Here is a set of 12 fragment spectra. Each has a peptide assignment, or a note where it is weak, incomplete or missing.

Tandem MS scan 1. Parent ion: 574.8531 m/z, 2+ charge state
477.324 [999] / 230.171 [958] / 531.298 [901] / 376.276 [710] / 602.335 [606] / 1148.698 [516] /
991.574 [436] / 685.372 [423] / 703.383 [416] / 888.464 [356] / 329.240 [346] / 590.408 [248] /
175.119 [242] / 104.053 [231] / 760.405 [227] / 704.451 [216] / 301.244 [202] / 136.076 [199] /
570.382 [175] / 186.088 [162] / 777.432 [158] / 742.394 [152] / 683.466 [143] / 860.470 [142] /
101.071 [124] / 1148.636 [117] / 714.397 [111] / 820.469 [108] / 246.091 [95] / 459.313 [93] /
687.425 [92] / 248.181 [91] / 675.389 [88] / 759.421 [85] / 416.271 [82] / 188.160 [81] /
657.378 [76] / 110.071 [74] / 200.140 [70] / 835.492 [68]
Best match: [+229.1629]-VIAGLYQR (prob. 55%)
Assigned peaks: 101.071 (immonium Q), 136.076 (immonium Y), 175.119 (y(1)), 230.171 (intact tag), 301.244 (a(1)), 329.240 (b(1)), 570.382 (b(4)), 683.466 (b(5)), 820.469 (y(7)), 1148.698 (p)

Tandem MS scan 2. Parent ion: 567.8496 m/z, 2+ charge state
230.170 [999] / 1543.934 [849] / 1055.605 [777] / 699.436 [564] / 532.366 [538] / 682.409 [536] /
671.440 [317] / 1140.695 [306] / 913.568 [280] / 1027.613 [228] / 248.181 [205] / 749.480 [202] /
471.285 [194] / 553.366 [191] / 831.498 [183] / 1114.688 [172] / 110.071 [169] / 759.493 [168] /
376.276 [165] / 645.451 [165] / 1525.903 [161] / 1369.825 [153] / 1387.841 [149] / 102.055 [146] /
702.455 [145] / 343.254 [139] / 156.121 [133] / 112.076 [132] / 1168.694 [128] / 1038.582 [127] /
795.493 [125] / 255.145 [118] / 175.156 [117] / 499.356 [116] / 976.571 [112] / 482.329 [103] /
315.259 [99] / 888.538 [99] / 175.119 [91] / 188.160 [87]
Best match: unknown

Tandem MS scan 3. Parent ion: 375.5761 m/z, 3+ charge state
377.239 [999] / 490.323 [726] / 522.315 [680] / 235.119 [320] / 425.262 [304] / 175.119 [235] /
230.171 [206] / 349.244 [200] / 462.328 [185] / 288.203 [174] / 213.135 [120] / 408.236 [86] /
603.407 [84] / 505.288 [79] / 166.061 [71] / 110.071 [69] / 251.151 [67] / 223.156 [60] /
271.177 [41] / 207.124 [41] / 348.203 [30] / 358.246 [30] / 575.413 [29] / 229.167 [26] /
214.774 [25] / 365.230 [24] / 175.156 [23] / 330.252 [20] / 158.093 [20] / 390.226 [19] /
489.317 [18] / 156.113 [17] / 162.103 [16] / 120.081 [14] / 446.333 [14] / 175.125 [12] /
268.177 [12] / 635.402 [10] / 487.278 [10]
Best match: [+229.1629]-FLIPHIR (prob. 90%)
Assigned peaks: 110.071 (immonium H), 120.081 (immonium F), 158.093 (y(1)-NH3), 175.119 (y(1)), 207.124 (PH-CO internal), 213.135 (y(3)++), 223.156 (HI-CO internal), 230.171 (intact tag), 235.119 (PH internal), 251.151 (HI internal), 271.177 (y(2)-NH3), 288.203 (y(2)), 348.203 (IPH internal), 349.244 (a(1)), 377.239 (b(1)), 408.236 (y(3)-NH3), 425.262 (y(3)), 462.328 (a(2)), 490.323 (b(2)), 505.288 (y(4)-NH3), 522.315 (y(4)), 575.413 (a(3)), 603.407 (b(3)), 635.402 (y(5))

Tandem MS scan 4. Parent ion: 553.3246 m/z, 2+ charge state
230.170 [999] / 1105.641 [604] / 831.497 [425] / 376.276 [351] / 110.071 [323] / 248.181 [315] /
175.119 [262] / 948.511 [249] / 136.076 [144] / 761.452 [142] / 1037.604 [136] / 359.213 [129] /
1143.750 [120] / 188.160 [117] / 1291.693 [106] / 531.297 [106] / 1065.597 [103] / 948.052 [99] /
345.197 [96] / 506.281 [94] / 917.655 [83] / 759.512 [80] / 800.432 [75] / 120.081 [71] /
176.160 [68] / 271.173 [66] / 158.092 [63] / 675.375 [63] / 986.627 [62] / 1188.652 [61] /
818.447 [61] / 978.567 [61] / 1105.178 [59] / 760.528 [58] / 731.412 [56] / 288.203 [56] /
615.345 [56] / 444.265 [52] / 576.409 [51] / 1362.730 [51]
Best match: [+229.1629]-DVSLSSLR (prob. 85%)
Assigned peaks: 158.092 (y(1)-NH3), 175.119 (y(1)), 230.170 (intact tag), 271.173 (y(2)-NH3), 288.203 (y(2)), 345.197 (b(1)), 444.265 (b(2)), 531.297 (b(3)), 731.412 (b(5)), 761.452 (y(7)), 800.432 (b(6)-H2O), 818.447 (b(6)), 1105.641 (p)

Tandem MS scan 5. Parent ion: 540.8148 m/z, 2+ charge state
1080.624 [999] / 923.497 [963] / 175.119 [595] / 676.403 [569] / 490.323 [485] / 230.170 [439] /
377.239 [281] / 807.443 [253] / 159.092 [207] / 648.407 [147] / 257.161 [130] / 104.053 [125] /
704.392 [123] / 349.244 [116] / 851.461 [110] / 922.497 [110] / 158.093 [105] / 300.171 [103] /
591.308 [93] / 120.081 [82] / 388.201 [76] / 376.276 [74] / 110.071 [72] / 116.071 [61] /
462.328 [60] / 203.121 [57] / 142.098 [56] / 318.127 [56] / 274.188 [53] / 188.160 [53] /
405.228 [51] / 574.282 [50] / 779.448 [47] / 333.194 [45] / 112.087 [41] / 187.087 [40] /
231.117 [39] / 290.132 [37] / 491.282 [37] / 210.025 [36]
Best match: no reliable match

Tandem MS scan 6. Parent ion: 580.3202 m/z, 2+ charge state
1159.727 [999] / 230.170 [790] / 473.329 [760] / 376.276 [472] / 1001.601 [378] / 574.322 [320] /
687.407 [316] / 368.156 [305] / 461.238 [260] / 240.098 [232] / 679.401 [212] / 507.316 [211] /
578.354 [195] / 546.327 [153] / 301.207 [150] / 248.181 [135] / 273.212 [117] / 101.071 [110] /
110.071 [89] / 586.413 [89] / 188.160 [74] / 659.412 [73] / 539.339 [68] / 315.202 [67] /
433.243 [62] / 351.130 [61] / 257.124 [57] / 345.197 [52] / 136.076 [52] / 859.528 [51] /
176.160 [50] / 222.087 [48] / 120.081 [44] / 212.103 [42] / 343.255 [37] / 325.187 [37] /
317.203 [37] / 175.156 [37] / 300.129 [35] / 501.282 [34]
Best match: no confident match

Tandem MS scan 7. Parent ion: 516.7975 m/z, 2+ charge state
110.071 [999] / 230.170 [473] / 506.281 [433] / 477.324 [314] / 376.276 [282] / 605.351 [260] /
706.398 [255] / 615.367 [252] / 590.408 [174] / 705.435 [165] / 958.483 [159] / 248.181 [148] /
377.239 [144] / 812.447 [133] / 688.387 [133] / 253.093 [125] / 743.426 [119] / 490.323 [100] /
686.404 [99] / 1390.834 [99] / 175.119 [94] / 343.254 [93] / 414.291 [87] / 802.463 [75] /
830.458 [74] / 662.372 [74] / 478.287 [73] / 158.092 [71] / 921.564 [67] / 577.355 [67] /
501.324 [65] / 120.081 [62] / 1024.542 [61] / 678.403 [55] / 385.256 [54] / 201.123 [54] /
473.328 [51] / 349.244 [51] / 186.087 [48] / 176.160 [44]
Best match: [+229.1629]-IASNAGSIA (prob. 90%)
Assigned peaks: 230.170 (intact tag), 343.254 (b(1)), 414.291 (b(2)), 473.328 (a(3)), 501.324 (b(3)), 615.367 (b(4)), 686.404 (b(5)), 743.426 (b(6)), 802.463 (a(7)), 812.447 (b(7)-H2O), 830.458 (b(7))

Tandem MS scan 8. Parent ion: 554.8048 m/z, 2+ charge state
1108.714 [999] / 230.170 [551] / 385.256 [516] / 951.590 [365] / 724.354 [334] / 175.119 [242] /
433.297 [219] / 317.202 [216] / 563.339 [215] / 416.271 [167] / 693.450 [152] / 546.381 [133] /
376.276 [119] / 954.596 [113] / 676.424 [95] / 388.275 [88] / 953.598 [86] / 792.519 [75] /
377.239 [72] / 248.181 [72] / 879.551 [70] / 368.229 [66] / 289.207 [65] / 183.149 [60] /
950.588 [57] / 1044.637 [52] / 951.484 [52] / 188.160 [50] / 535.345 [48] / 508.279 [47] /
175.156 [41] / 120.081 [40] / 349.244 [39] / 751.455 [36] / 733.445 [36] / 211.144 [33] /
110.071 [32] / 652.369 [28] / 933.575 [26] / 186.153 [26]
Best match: no confident match

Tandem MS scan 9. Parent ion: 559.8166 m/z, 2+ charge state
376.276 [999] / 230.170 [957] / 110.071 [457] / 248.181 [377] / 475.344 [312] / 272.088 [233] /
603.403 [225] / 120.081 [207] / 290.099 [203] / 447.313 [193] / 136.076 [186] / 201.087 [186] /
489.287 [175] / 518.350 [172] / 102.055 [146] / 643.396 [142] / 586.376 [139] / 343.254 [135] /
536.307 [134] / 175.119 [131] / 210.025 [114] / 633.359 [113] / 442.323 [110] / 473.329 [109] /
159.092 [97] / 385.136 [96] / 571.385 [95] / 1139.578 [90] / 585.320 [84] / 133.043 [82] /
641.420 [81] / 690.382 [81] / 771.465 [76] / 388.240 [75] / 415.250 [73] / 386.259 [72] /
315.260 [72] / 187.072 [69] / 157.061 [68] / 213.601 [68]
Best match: [+42.0106]-ASSDIQVK[+229.1629] (prob. 70%)
Assigned peaks: 201.087 (b(2)), 230.170 (intact tag), 272.088 (SSD-H2O internal), 290.099 (SSD internal), 376.276 (y(1)), 385.136 (b(4)-H2O), 475.344 (y(2)), 586.376 (y(3)-NH3), 603.403 (y(3))

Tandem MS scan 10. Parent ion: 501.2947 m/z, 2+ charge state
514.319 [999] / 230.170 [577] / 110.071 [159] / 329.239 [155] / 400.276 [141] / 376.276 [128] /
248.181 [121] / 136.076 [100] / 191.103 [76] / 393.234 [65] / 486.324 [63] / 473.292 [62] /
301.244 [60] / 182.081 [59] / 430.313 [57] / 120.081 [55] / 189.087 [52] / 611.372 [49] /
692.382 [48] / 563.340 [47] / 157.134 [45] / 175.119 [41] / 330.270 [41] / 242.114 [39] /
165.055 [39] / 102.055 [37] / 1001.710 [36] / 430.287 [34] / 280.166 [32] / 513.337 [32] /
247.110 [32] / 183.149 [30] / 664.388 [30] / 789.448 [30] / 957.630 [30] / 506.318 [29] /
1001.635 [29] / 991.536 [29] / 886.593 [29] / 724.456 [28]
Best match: [+229.1629]-VANPLSTA (prob. 80%)
Assigned peaks: 189.087 (ST internal), 191.103 (y(2)), 230.170 (intact tag), 301.244 (a(1)), 329.239 (b(1)), 400.276 (b(2)), 486.324 (a(3)), 514.319 (b(3)), 611.372 (b(4)), 724.456 (b(5))

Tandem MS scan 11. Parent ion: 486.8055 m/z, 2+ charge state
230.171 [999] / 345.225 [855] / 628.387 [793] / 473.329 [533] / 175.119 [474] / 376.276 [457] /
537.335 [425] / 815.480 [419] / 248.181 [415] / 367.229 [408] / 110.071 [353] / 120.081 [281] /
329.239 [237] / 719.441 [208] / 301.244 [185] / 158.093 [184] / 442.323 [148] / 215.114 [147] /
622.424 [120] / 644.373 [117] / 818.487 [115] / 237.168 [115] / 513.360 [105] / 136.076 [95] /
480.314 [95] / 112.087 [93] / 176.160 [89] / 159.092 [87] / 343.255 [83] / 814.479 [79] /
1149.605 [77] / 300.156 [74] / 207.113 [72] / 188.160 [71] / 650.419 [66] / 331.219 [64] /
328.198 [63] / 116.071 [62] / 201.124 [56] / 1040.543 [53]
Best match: [+229.1629]-VLADLGR (prob. 50%)
Assigned peaks: 112.087 (immonium R-NH3), 158.093 (y(1)-NH3), 175.119 (y(1)), 215.114 (y(2)-NH3), 230.171 (intact tag), 300.156 (LAD internal), 301.244 (a(1)), 328.198 (y(3)-NH3), 329.239 (b(1)), 345.225 (y(3)), 442.323 (b(2)), 513.360 (b(3)), 628.387 (b(4)), 644.373 (y(6))

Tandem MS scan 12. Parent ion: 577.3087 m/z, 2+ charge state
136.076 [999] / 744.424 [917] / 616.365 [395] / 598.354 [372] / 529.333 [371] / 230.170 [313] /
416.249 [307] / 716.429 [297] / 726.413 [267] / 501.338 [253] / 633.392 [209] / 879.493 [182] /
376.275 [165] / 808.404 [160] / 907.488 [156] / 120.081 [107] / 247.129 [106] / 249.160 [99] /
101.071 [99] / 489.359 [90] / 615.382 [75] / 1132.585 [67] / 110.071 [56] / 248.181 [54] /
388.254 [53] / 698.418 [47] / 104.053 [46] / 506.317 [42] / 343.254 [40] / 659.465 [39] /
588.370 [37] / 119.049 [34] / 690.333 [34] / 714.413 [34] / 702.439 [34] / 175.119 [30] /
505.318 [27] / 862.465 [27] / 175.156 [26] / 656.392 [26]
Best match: [+229.1629]-WLSQYID (prob. 65%)
Assigned peaks: 101.071 (immonium Q), 136.076 (immonium Y), 230.170 (intact tag), 247.129 (y(2)), 388.254 (a(1)), 416.249 (b(1)), 501.338 (a(2)), 529.333 (b(2)), 588.370 (a(3)), 598.354 (b(3)-H2O), 616.365 (b(3)), 716.429 (a(4)), 726.413 (b(4)-H2O), 744.424 (b(4)), 879.493 (a(5)), 907.488 (b(5))

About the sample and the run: The sample was sourced from Homo sapiens. Enzyme: trypsin. Run on Q Exactive HF-X. Where isotope peaks gave a fragment's charge, it was converted to its singly charged m/z.